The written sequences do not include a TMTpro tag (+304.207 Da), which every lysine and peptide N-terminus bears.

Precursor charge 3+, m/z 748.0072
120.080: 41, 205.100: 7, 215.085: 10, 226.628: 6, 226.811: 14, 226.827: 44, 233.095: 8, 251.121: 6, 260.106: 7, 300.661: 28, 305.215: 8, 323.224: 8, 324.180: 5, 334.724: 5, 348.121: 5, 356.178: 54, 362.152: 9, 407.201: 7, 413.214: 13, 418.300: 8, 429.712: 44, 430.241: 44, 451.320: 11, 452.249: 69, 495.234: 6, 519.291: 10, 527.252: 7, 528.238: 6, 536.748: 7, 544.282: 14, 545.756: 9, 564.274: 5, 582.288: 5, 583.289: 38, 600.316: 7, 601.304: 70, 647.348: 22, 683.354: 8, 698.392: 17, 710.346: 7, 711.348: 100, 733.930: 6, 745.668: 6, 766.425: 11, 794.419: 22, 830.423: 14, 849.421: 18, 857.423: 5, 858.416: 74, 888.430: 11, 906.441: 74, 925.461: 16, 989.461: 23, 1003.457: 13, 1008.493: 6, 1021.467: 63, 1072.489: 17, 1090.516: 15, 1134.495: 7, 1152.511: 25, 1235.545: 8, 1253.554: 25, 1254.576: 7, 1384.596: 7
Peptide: M[Oxidation]MQFMTMDGTFGNPASR 0.98
Elemental formula: C88[13C]7H149N23[15N]2O29S4; Cleavages seen: 12 of 16; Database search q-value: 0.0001; Residues the ladder does not order: T10-F11, P14-R17
Fragment annotation:
120.080: 41 (immonium F), 205.100: 7 (internal MT-CO), 215.085: 10 (internal MT-H2O), 226.628: 6 (?), 226.811: 14 (?), 226.827: 44 (?), 233.095: 8 (internal MT), 251.121: 6 (?), 260.106: 7 (internal MQ), 300.661: 28 (?), 305.215: 8 (whole tag), 323.224: 8 (?), 324.180: 5 (?), 334.724: 5 (?), 348.121: 5 (internal TMD), 356.178: 54 (?), 362.152: 9 (?), 407.201: 7 (?), 413.214: 13 (y4-NH3), 418.300: 8 (?), 429.712: 44 (?), 430.241: 44 (y4), 451.320: 11 (?), 452.249: 69 (b1), 495.234: 6 (?), 519.291: 10 (b2-CH4SO), 527.252: 7 (y5-NH3), 528.238: 6 (?), 536.748: 7 (?), 544.282: 14 (y5), 545.756: 9 (?), 564.274: 5 (?), 582.288: 5 (?), 583.289: 38 (b2), 600.316: 7 (?), 601.304: 70 (y6), 647.348: 22 (b3-CH4SO), 683.354: 8 (a3), 698.392: 17 (?), 710.346: 7 (?), 711.348: 100 (b3), 733.930: 6 (?), 745.668: 6 (?), 766.425: 11 (?), 794.419: 22 (b4-CH4SO), 830.423: 14 (a4), 849.421: 18 (y8), 857.423: 5 (?), 858.416: 74 (b4), 888.430: 11 (y9-H2O), 906.441: 74 (y9), 925.461: 16 (b5-CH4SO), 989.461: 23 (b5), 1003.457: 13 (y10-H2O), 1008.493: 6 (?), 1021.467: 63 (y10), 1072.489: 17 (b6-H2O), 1090.516: 15 (?), 1134.495: 7 (y11-H2O), 1152.511: 25 (y11), 1235.545: 8 (y12-H2O), 1253.554: 25 (y12), 1254.576: 7 (?), 1384.596: 7 (y13)

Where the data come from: The proteins were cleaved with trypsin. The peptides were measured on Orbitrap Fusion Lumos.